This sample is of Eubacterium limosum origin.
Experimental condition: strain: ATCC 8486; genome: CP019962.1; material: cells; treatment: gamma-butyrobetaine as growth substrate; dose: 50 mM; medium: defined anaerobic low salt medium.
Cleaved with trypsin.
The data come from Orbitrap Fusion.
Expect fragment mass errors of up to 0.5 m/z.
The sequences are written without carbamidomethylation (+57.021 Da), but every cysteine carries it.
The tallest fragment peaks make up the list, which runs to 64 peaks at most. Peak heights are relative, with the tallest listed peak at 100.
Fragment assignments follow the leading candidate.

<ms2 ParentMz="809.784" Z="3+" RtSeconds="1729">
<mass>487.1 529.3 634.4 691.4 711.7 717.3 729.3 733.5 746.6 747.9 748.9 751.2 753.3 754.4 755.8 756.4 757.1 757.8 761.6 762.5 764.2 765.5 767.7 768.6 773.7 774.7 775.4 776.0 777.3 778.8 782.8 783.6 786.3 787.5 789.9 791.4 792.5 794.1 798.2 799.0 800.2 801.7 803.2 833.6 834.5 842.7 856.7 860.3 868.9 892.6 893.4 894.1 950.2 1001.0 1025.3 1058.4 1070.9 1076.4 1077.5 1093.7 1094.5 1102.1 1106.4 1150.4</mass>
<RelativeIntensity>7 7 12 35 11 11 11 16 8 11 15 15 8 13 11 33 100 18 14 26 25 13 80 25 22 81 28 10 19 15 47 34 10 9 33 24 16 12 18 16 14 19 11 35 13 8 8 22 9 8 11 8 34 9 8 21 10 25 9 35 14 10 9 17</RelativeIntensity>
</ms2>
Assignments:
m/z 487.1: y4
m/z 634.4: y5 +F
m/z 691.4: y6 +G
m/z 762.5: y7 +A
m/z 1076.4: y10 +NEA
m/z 950.2: y18^2
m/z 1093.7: y21^2 +ATD
m/z 1150.4: y22^2 +I
m/z 529.3: b5
m/z 733.5: b14^2
m/z 798.2: b15^2 +E
m/z 868.9: b17^2 +AA
m/z 833.6: y8 or b16^2
m/z 1058.4: y20^2 or y10-H2O
m/z 1077.5: y10 isotope
Proposed peptides: {"KIATDIGKTPVQVNEAAGFVVNR": 0.99}
Elemental formula: C107H179N31O33; Matched intensity: 24%; Bonds covered: 10 of 22; Source protein: 3-hydroxybutyryl-CoA dehydrogenase (B2M23_01185, A0AAC9QR95); Residues: 164-186; Measured neutral mass: 2426.330 Da; Residues the ladder does not order: A3-D5, I6-V13, V20-R23